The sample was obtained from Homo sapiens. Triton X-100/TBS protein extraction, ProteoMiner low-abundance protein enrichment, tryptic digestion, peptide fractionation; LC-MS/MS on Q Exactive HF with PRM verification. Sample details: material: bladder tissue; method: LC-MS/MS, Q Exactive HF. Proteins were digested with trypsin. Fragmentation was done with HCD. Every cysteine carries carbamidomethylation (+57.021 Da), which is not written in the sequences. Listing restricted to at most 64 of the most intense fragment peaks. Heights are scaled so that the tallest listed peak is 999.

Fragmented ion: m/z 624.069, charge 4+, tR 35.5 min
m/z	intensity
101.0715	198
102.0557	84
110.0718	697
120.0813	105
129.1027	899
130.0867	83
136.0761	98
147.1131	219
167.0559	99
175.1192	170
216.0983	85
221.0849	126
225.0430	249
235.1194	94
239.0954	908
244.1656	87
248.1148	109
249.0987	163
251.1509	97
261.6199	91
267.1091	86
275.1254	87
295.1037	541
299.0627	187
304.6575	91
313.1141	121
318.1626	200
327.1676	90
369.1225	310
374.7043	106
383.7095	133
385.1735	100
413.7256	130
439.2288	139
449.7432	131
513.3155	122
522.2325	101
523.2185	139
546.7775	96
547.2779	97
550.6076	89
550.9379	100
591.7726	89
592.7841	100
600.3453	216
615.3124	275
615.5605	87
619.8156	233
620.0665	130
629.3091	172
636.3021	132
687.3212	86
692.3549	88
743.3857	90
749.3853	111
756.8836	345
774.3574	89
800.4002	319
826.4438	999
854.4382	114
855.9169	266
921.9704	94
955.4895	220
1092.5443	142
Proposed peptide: QHHHLLQSPVSHHEPESPQLR
Confidence in the match: firm, 99%
PTMs: none
Theoretical neutral mass: 2492.2421 Da
Intensity explained: 57%
Protein's organism: Homo sapiens
Observed mass: 2492.247 Da
Identified fragments:
y7: 826.4438
H immonium: 110.0718
y13^2+: 756.8836
y14^2+: 800.4002
y10^2+: 615.3124
y15-17^2+: 855.9169
parent-17^4+: 619.8156
y8: 955.4895
y5: 600.3453
b5-18^2+: 318.1626
a1: 101.0715
y1: 175.1192
b2-17: 249.0987
y9: 1092.5443
b7-17^2+: 439.2288
b4-17: 523.2185
b6^2+: 383.7095
b5-17: 636.3021
y7^2+: 413.7256
parent-17^4+ isotope: 620.0665
y4: 513.3155
b6-17: 749.3853
b2-18: 248.1148
b6-18^2+: 374.7043
b4-18: 522.2325
b3-18: 385.1735
y9^2+ isotope: 547.2779
int(HL): 251.1509
y9^2+: 546.7775
b4-18^2+: 261.6199
y19^3+: 743.3857
b5^2+: 327.1676
b12-18^2+: 692.3549
int(HH): 275.1254
int(PVSHHE): 687.3212
int(HE): 267.1091
int(QS): 216.0983
E immonium: 102.0557